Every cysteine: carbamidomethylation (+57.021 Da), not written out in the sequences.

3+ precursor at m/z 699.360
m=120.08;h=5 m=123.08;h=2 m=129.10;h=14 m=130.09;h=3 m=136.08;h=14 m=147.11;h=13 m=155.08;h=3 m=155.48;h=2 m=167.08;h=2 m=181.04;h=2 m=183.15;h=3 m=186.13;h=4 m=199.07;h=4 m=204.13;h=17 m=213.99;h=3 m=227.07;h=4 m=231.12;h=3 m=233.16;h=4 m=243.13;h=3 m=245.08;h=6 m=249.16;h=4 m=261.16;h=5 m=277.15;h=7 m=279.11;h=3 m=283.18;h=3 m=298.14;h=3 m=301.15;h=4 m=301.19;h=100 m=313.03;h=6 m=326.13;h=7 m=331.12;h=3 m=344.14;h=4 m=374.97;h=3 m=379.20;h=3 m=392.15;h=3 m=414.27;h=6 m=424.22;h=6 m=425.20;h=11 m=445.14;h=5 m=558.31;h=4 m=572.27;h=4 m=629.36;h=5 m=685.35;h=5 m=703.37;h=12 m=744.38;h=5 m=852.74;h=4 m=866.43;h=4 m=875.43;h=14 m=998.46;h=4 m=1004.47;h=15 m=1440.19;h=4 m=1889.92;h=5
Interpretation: EDVVFLYLIEMDSQLPGK
Estimated confidence: very strong, 99%
Calculated mass: 2095.0547 Da; Share of listed intensity explained: 79%; Protein: Rabankyrin-5 (ANKFY1, Q9P2R3); Residues: 231-248; Observed mass: 2095.058 Da
Fragment annotation: 120.08 imm(F); 129.10 y1-H2O; 130.09 y1-NH3; 136.08 imm(Y); 147.11 y1; 155.08 int(PG); 186.13 y2-H2O; 204.13 y2; 227.07 b2-H2O; 233.16 int(FL-CO); 243.13 int(IE); 245.08 b2; 249.16 int(LY-CO); 261.16 int(FL); 277.15 int(LY); 283.18 y3-H2O; 301.19 y3; 326.13 b3-H2O; 344.14 b3; 414.27 y4; 424.22 int(FLY); 425.20 b4-H2O; 572.27 b5-H2O; 629.36 y6; 685.35 b6-H2O; 703.37 b6; 866.43 b7; 875.43 y8; 1004.47 y9

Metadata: Origin (species): Homo sapiens. Digestion was done with trypsin. Peptides were fragmented with HCD.